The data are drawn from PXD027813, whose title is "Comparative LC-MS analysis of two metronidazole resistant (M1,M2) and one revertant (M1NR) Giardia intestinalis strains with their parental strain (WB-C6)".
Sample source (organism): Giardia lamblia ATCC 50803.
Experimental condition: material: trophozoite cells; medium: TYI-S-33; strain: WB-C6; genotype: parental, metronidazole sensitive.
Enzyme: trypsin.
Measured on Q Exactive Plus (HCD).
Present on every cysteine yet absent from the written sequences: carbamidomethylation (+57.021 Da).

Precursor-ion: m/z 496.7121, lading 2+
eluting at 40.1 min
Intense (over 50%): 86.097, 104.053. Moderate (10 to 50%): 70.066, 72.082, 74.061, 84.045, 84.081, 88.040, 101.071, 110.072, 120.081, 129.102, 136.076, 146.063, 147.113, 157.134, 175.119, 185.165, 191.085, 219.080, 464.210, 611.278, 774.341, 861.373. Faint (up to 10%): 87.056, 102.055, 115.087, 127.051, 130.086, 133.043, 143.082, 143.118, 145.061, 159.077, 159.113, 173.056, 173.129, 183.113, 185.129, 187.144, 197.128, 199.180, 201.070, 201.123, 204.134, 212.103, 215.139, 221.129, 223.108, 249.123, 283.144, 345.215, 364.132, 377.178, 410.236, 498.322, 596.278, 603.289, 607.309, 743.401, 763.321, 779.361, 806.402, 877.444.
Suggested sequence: MSYFSSDR, firm, 99%
Mods: none | Formula: C42H61N11O15S | Share of listed intensity explained: 37% | Backbone bonds with an ion: 6 of 7 | Protein match: Alpha-1,4 glucan phosphorylase (GL50803_006226, E2RTR2) | Neutral mass: 991.410 Da | Order not shown by the fragments: S6-D7
Annotation: 88.040: Imm-D; 104.053: Imm-M; 120.081: Imm-F; 136.076: Imm-Y; 175.119: y1; 191.085: a2; 201.070: b2-18; 219.080: b2; 364.132: b3-18; 377.178: y3; 464.210: y4; 611.278: y5; 774.341: y6; 861.373: y7